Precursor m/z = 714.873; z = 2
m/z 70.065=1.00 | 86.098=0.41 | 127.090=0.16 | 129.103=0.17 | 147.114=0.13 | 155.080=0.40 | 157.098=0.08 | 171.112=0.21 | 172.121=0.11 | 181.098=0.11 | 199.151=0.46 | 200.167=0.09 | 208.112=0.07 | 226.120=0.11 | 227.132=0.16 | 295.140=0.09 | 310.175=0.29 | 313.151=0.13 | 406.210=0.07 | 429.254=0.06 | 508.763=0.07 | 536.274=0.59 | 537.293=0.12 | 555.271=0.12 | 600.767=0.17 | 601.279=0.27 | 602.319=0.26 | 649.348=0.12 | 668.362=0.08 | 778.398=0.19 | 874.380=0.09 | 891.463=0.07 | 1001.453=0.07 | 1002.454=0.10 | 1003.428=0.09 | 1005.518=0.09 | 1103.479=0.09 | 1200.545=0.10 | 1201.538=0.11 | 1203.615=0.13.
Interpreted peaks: y1 +K = 147.11, y2 +Y = 310.18, y4 +PE = 536.27, y5 +I = 649.35, y6 +E = 778.40, y7 +L = 891.46, y8 +N = 1005.52, y10 +PT = 1203.62, y10++ = 602.32, b2 +GP = 155.08, b3 +A = 226.12, y1-H2O = 129.10, b3-H2O = 208.11, b5-H2O = 406.21, a2 = 127.09, internal-PTN-H2O = 295.14, internal-PTN = 313.15, internal-PTNLE = 555.27, internal-PTNLEI = 668.36, immonium P = 70.07, immonium L/I = 86.10
Sequences that fit:
  GPAPTNLEIPEYK (confidence 0.99)
Mods: none
Calculated monoisotopic mass: 1427.7296 Da
Explained intensity: 65%
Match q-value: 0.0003
Protein: Cytochrome b-c1 complex subunit Rieske, mitochondrial (725527, A0A7M7IJU8)
Protein positions: 206-218
Precursor neutral mass: 1427.731 Da
Order not shown by the fragments: G1-P2, P4-T5, P10-E11

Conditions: Taxon: Apis mellifera. Sample conditions: material: sperm; time: adult male, 2-3 weeks after emergence; method: MudPIT, strong cation exchange then C18, Agilent QTOF. Digestion enzyme: trypsin.